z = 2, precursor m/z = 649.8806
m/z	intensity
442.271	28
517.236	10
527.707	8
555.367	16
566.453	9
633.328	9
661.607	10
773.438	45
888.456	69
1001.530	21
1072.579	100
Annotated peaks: 1072.579 is y(10), 888.456 is y(8), 773.438 is y(7), 442.271 is y(4), 1001.530 is y(9), 555.367 is y(5)
Suggested sequence: LIAIDSMIPIGR (99%)
Calculated monoisotopic mass: 1297.7428 Da
Precursor error: +3.0 ppm
From protein: ATP synthase subunit alpha, chloroplastic (atpA, P56757)
Precursor neutral mass: 1297.747 Da
Peptide ends: one end was not made by the enzyme

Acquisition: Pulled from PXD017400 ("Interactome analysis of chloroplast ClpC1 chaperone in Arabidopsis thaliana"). This sample is of Arabidopsis thaliana origin. Peptides were produced with trypsin as the protease. Acquired on Q Exactive.